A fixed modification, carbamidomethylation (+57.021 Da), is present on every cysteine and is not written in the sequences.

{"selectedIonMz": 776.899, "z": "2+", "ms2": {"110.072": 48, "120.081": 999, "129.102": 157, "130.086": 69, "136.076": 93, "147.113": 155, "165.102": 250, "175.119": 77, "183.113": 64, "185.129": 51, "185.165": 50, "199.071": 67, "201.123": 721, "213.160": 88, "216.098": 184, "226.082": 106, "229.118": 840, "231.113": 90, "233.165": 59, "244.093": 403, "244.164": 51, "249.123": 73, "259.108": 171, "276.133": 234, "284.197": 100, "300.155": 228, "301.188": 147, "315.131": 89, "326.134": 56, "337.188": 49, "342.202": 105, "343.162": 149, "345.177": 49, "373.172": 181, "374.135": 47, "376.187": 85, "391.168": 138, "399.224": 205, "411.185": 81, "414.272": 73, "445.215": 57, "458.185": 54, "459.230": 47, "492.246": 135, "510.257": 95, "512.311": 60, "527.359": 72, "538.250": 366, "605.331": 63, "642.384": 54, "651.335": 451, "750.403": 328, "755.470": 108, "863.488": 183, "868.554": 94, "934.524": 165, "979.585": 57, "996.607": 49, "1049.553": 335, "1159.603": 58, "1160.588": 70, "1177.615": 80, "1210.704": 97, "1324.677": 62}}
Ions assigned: 147.113 (y1 +K); 538.250 (y4 +FS(fo)E); 651.335 (y5 +L); 750.403 (y6 +V); 863.488 (y7 +L); 934.524 (y8 +A); 1049.553 (y9 +D); 1177.615 (y10 +Q); 1324.677 (y11 +F); 229.118 (b2 +VE); 376.187 (b3 +F); 129.102 (y1-H2O); 130.086 (y1-NH3); 373.172 (y3-H2O); 1159.603 (y10-H2O); 1160.588 (y10-NH3); 201.123 (a2); 185.129 (int AL); 185.165 (int LV-CO); 213.160 (int LV); 216.098 (int QD-CO); 244.093 (int QD); 276.133 (int FQ); 284.197 (int ALV); 300.155 (int DAL); 315.131 (int QDA); 399.224 (int DALV); 120.081 (Imm-F)
Possible peptides:
1. VEFQDALVLFS(fo)EK (prob. 85%)
2. something else (prob. 15%)
PTMs: formylation on S11
Formula: C72H109N15O23
Calculated monoisotopic mass: 1551.7821 Da
Intensity explained: 69%
Bond coverage: 9 of 12
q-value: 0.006

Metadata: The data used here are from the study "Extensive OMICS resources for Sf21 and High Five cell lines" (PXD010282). Species in the dataset: Spodoptera frugiperda and Trichoplusia ni. Protease: trypsin. Fragment m/z values are singly charged equivalents where a charge could be assigned, and as recorded otherwise.